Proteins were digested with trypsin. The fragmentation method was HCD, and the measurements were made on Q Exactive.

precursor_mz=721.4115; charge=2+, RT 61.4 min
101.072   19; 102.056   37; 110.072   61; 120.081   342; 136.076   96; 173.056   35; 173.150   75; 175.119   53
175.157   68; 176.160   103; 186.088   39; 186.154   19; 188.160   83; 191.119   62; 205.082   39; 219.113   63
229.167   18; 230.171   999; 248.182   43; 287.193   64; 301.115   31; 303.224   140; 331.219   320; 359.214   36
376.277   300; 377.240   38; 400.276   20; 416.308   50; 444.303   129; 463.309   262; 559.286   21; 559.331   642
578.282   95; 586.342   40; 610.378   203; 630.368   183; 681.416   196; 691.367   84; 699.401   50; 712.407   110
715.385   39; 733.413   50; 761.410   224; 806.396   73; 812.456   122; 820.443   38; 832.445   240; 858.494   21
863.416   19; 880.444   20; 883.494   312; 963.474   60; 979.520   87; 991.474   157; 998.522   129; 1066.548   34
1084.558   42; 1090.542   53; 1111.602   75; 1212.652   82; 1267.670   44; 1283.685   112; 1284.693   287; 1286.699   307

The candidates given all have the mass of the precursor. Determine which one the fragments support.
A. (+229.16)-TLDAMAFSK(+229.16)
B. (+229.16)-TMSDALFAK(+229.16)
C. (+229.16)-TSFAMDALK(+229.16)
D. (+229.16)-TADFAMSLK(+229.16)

Final answer: A, (+229.16)-TLDAMAFSK(+229.16).

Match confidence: 0.99
What each peak is: 120.08 -> imm F; 191.12 -> internal-AF-CO; 219.11 -> internal-AF; 230.17 -> cleaved tag; 303.22 -> a1+; 331.22 -> b1+; 376.28 -> y1+; 416.31 -> a2+; 444.30 -> b2+; 463.31 -> y2+; 559.33 -> b3+; 610.38 -> y3+; 630.37 -> b4+; 681.42 -> y4+; 712.41 -> precursor-H2O++; 733.41 -> a5+; 761.41 -> b5+; 812.46 -> y5+; 832.45 -> b6+; 883.49 -> y6+; 979.52 -> b7+; 998.52 -> y7+; 1066.55 -> b8+; 1111.60 -> y8+